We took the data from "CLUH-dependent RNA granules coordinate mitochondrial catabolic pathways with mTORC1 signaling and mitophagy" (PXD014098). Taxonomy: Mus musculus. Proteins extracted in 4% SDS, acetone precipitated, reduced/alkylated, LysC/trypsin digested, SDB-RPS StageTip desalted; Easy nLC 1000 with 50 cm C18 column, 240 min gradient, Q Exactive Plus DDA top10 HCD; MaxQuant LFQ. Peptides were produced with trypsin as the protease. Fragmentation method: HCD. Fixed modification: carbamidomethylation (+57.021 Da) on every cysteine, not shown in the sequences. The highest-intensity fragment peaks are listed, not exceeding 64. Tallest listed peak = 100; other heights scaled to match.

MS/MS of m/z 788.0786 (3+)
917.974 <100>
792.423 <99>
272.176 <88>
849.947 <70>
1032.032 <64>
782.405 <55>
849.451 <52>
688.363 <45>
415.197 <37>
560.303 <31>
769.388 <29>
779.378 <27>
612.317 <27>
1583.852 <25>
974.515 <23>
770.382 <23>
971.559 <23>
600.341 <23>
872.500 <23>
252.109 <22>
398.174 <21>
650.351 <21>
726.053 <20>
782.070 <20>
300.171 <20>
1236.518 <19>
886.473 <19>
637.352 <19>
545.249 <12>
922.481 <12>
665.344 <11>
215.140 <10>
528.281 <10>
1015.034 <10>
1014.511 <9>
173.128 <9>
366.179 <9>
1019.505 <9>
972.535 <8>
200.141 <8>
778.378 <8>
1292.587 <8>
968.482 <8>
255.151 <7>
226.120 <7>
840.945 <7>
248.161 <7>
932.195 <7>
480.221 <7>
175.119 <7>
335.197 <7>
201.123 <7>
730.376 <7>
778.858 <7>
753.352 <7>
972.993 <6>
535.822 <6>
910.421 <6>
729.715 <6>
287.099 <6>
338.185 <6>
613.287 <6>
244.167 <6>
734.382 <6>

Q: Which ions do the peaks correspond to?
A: 248.161 y2, 335.197 y3, 560.303 y5, 872.500 y8, 971.559 y9, 535.822 y10^2, 600.341 y11^2, 1583.852 y15, 792.423 y15^2, 849.451 y16^2, 917.974 y17^2, 974.515 y18^2, 1032.032 y19^2, 726.053 y20^3, 300.171 b2, 415.197 b3, 528.281 b4, 665.344 b5, 779.378 b6, 1292.587 b11, 1014.511 b18^2, 840.945 y16-17^2, 272.176 a2, 782.070 parent-18^3, 782.405 parent-17^3, 226.120 PQ internal, 252.109 HN internal, 366.179 DIH internal, 480.221 DIHN internal, 613.287 PATN(deam)EV internal, 849.947 y16^2 isotope

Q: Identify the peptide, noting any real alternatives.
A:
1. WIDIHNPATN(deam)EVVGRVPQSTK (95%)